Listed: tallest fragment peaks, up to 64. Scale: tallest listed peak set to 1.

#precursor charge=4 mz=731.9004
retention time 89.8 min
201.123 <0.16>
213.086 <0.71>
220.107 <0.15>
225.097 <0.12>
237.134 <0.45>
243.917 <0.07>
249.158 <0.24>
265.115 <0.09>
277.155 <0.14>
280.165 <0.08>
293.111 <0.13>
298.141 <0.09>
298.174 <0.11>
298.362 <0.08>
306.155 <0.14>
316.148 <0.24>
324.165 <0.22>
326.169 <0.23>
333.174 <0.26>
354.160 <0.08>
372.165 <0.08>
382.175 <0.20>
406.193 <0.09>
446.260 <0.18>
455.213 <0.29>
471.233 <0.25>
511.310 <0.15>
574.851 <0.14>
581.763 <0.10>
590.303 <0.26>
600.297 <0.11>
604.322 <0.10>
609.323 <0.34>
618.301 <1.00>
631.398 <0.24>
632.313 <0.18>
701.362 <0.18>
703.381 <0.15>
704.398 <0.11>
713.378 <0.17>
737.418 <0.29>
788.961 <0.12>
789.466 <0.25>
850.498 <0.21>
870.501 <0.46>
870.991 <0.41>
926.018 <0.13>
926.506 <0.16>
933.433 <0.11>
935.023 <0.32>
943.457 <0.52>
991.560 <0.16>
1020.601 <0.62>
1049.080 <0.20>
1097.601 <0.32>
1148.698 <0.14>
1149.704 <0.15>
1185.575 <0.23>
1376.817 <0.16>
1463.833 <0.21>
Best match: VHSFFIPDIEYLSDLKGLIKYLGEK (0.99)
Modified residues: none | Theoretical neutral mass: 2923.5735 Da | Precursor mass error: -0.4 ppm | Cleavages seen: 20 of 24 | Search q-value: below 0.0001 | Observed mass: 2923.572 Da | Residues whose order the peaks leave open: V1-H2, G17-L18, G23-K25
Fragment matches:
- y3, 333.174
- y4, 446.260
- y5, 609.323
- y6, 737.418
- y7, 850.498
- y9, 1020.601
- y10, 1148.698
- y10²⁺, 574.851
- y11²⁺, 631.398
- y12, 1376.817
- y13, 1463.833
- y14²⁺, 788.961
- y15²⁺, 870.501
- y16²⁺, 935.023
- y17²⁺, 991.560
- y18²⁺, 1049.080
- y19²⁺, 1097.601
- b2, 237.134
- b3, 324.165
- b4, 471.233
- b5, 618.301
- b8, 943.457
- b10, 1185.575
- y3-NH3, 316.148
- y16-H2O²⁺, 926.018
- y16-NH3²⁺, 926.506
- b3-H2O, 306.155
- b5-H2O, 600.297
- b6-H2O, 713.378
- a5, 590.303
- int LS, 201.123
- int PD, 213.086
- int HS, 225.097
- int YL-CO, 249.158
- int YL, 277.155
- int EY, 293.111
- int IPD, 326.169
- int HSF, 372.165
- int SFF, 382.175
- int IEY, 406.193
- int PDIE, 455.213
- y10 M+1, 1149.704

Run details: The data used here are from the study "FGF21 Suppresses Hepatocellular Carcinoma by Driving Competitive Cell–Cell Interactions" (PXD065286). Sample source (organism): Canis lupus familiaris. Sample details: strain: MDCK; material: cells; genotype: FLAG-tagged ASK1 stable expression with tetracycline-inducible Scrib shRNA; extract: biotin switch, anti-FLAG immunoprecipitation of ASK1, trypsin digest. enzyme=trypsin. Spectra from Q Exactive.